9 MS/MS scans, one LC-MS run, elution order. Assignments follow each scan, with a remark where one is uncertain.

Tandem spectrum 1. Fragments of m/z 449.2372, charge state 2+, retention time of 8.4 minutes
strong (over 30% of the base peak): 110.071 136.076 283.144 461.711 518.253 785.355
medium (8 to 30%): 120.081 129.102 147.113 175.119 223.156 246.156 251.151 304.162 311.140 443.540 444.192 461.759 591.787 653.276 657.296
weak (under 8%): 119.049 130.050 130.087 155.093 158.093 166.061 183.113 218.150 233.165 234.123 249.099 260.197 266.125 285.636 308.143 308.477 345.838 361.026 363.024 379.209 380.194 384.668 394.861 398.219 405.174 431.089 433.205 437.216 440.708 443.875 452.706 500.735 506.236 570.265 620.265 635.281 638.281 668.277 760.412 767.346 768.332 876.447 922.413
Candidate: HLEEELK (35%) / HLEEEIK (35%)
The I/L forms fit the peaks equally well.
Neutral mass: 896.460 Da
Ion assignments under the best match:
y1 147.113
y2 260.197
y6 760.412
b2 251.151
b3 380.194
b5 638.281
y1-H2O 129.102
y1-NH3 130.087
b5-H2O 620.265
a2 223.156
immonium H 110.071

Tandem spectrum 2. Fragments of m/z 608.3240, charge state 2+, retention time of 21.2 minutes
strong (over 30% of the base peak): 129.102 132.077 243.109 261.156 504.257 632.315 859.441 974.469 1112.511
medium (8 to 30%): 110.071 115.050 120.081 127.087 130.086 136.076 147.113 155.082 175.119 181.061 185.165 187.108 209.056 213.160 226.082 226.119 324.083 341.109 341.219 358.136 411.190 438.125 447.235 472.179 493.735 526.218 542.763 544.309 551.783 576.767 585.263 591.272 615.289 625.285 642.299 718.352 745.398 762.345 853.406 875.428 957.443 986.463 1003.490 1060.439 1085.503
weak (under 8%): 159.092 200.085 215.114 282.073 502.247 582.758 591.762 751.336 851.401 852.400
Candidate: LVQIHVDTM[Dioxidation]K (90%)
Mods: dioxidation on M9
Cleavages seen: 8 of 9
Protein's organism: Homo sapiens
Neutral mass: 1214.633 Da
Residues the ladder does not order: T8-M9
Ion assignments:
y1 147.113
y3 411.190
y4 526.218
y5 625.285
y6 762.345
y7 875.428
y8 1003.490
y8++ 502.247
y9++ 551.783
b2 213.160
b3 341.219
y1-H2O 129.102
y1-NH3 130.086
y8-NH3 986.463
y8-NH3++ 493.735
a2 185.165
immonium H 110.071

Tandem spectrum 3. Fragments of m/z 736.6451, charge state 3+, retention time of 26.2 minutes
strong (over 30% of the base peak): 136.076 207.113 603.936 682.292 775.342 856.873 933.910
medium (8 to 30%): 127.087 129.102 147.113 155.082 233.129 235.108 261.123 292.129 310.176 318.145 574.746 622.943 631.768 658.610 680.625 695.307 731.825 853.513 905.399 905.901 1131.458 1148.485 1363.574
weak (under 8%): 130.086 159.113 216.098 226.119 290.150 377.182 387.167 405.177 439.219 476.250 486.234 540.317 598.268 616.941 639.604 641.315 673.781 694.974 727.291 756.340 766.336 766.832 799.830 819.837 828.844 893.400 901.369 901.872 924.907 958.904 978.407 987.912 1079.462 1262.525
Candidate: AYGP[Oxidation]YSVTNC[Carbamidomethyl]GEHDTTEYK (65%)
Neutral mass: 2206.913 Da
Ion assignments:
y1 147.113
y2 310.176
y3 439.219
y5 641.315
y6 756.340
y7 893.400
y9 1079.462
y16++ 958.904
y16+++ 639.604
y17+++ 658.610
b2 235.108
b3 292.129
b4 405.177
y1-H2O 129.102
y1-NH3 130.086
y17-H2O++ 978.407
b4-H2O 387.167
a2 207.113
a4 377.182
immonium Y 136.076

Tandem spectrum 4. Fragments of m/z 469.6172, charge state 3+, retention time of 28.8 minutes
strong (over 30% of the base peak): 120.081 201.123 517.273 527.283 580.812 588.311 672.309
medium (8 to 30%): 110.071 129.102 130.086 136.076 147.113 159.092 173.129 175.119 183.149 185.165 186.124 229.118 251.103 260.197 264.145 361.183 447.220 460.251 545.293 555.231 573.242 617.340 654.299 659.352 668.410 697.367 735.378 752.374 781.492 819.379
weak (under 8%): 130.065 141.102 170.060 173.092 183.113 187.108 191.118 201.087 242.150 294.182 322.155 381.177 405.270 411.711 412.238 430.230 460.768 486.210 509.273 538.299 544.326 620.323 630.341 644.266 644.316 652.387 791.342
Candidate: NVGK[Carbamidomethyl]VLLVPGPEK (35%)
Neutral mass: 1405.830 Da
Ion assignments:
y1 147.113
y3++ 187.108
y4 430.230
y5 527.283
y5++ 264.145
b6 668.410
b7 781.492
y1-H2O 129.102
y1-NH3 130.086
y5-H2O 509.273
b5-NH3 538.299
a2 186.124

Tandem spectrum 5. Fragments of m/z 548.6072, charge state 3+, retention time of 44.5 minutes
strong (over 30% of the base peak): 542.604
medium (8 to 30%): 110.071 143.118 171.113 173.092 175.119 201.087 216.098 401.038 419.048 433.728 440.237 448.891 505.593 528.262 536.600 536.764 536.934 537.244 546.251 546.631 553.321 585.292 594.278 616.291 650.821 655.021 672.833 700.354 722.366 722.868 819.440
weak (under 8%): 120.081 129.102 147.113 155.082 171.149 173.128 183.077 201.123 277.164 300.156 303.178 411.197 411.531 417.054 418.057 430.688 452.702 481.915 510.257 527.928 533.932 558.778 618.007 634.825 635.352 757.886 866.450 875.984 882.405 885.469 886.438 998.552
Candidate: unknown
Neutral mass: 1642.800 Da

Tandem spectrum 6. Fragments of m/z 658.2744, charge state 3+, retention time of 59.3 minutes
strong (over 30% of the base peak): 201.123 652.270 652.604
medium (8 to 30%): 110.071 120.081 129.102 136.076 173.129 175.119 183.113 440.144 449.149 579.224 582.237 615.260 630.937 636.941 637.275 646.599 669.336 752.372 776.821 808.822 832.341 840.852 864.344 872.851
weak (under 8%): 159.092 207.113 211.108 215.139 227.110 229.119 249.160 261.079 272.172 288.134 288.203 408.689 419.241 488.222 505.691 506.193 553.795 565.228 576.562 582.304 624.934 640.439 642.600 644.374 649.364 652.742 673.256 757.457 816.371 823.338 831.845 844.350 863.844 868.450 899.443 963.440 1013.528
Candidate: EVQGNESDLFM[Oxidation]SYFPR + a calcium ion in place of two protons (+37.947 Da) (site open) (90%)
Protein's organism: Homo sapiens
Neutral mass: 1971.801 Da
Ion assignments:
y1 175.119
y2 272.172
y3 419.241
y4 582.304
y5 669.336
y6 816.371
y6++ 408.689
y7 963.440
y13++ 808.822
y14++ 872.851
y14+++ 582.237
y15+++ 615.260
b2 229.119
y6-CH4SO 752.372
y7-CH4SO 899.443
y13-CH4SO++ 776.821
y14-CH4SO++ 840.852
y14-H2O++ 863.844
y14-NH3++ 864.344
b2-H2O 211.108
a2 201.123
precursor-CH4SO+++ 636.941
precursor-H2O+++ 652.270
precursor-NH3+++ 652.604
immonium F 120.081
immonium Y 136.076
precursor-CH4SO+++ isotope 637.275

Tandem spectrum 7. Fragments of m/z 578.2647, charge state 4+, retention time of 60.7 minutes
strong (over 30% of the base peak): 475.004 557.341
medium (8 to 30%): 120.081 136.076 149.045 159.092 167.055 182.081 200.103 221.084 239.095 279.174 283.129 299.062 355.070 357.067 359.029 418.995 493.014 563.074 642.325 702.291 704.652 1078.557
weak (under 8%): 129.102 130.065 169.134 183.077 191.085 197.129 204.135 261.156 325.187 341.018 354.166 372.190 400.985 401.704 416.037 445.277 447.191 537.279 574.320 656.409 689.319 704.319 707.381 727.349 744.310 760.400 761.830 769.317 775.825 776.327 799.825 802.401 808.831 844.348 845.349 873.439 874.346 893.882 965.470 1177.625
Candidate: AQPVQVAEGSEPDGFWEALGGK and a calcium ion in place of two protons (+37.947 Da), position not fixed by the fragments (40%)
Neutral mass: 2309.030 Da
Ion assignments:
y2 204.135
y3 261.156
y5 445.277
y6 574.320
y7 760.400
y14++ 744.310
y15++ 808.831
y16++ 844.348
y17++ 893.882
b2 200.103
y1-H2O 129.102
y7-NH3++ 372.190
y15-H2O++ 799.825
b2-NH3 183.077
immonium F 120.081
immonium W 159.092

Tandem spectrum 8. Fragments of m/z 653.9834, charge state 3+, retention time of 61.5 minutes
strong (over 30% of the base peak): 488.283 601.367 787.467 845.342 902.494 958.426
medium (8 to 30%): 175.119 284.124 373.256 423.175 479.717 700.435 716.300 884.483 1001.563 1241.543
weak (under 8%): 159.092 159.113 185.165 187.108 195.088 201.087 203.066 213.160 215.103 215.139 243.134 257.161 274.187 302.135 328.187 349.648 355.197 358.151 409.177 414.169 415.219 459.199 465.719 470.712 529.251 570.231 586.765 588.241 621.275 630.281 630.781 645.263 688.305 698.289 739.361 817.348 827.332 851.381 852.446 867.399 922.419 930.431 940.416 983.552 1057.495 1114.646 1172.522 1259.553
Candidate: PAEELAQLWAAEELDM[Oxidation]K (25%)
Neutral mass: 1958.928 Da
Ion assignments:
y3 409.177
y7 851.381
y8 922.419
b7 739.361
b8 852.446
immonium W 159.092

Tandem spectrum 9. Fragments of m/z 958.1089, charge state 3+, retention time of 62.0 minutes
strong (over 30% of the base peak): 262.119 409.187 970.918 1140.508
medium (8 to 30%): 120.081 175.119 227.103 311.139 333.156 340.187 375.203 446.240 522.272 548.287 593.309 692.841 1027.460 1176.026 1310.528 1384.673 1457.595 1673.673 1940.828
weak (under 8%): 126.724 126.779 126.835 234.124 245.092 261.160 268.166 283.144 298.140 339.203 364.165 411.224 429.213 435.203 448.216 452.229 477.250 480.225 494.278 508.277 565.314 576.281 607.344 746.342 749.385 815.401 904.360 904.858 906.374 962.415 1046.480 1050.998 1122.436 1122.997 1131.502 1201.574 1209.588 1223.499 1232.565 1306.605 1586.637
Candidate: FNFLAPELPAVSEFSTSETM[Dioxidation]GHSADR (90%)
Mods: dioxidation on M20
Cleavages seen: 14 of 25
Protein's organism: Homo sapiens
Neutral mass: 2871.305 Da
Residues the ladder does not order: F1-N2, P6-E7, P9-V11, T16-E18, T19-H22, S23-D25
Ion assignments:
y1 175.119
y4 448.216
y8 906.374
y11 1223.499
y12 1310.528
y13 1457.595
y14 1586.637
y15 1673.673
y18 1940.828
y18++ 970.918
y19++ 1027.460
y21++ 1140.508
y22++ 1176.026
y23++ 1232.565
b2 262.119
b3 409.187
b4 522.272
b5 593.309
y21-H2O++ 1131.502
b2-NH3 245.092
b5-NH3 576.281
a2 234.124
a4 494.278
a5 565.314
internal-PE 227.103
internal-FL 261.160
internal-PAV 268.166
internal-APE 298.140
internal-PEL 340.187
internal-NFL 375.203
internal-LAPE 411.224
internal-NFLA 446.240
internal-PELPA 508.277
internal-PELPAV 607.344
immonium F 120.081

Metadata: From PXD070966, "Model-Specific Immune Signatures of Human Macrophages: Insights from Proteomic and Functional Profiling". Organism(s): Homo sapiens. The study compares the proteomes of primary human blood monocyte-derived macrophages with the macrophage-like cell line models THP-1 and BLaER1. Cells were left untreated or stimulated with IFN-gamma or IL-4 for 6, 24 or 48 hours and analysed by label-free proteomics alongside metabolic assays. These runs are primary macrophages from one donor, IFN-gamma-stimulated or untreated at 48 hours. Experimental condition: material: PBMC-derived macrophages; treatment: untreated; time: 48 h; medium: RPMI-1640 with 5% human serum and M-CSF. The protease here was trypsin. The mass spectrometer used was Orbitrap Exploris 480, with HCD as the fragmentation method.